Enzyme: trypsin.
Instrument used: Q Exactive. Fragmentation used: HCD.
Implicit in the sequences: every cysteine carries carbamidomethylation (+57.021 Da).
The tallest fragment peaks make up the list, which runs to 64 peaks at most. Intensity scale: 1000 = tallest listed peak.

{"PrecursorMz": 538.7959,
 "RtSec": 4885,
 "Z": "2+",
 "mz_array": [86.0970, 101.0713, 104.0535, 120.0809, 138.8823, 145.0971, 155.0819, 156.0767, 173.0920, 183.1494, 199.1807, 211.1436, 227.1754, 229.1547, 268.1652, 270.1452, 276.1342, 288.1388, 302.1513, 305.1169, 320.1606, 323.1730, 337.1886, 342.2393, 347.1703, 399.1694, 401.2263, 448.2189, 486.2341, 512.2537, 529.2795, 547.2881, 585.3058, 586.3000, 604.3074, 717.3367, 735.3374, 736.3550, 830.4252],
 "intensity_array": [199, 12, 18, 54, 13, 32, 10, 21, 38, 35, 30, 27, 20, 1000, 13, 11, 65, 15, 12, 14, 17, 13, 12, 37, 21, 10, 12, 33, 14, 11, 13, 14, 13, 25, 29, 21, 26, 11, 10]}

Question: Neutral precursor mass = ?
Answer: 1075.577 Da, where the mass equals 2 times (m/z − 1.00728).

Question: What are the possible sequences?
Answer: TAFQVGMLPL (99%)

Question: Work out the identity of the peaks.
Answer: Imm-L/I at 86.0970, Imm-Q at 101.0713, Imm-M at 104.0535, Imm-F at 120.0809, a2 at 145.0971, b2-H2O at 155.0819, b2 at 173.0920, y2-H2O at 211.1436, y2 at 229.1547, internal-FQ at 276.1342, internal-VGM at 288.1388, b3-H2O at 302.1513, b3 at 320.1606, y3 at 342.2393, internal-AFQ at 347.1703, b4 at 448.2189, b5-H2O at 529.2795, b5 at 547.2881, b6-H2O at 586.3000, b6 at 604.3074, b7-H2O at 717.3367, b8-H2O at 830.4252

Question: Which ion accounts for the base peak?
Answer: Ion: y2. m/z: 229.1547. Corresponds to the last 2 residues (PL), charge 1+.

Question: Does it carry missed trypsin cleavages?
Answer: No site was missed.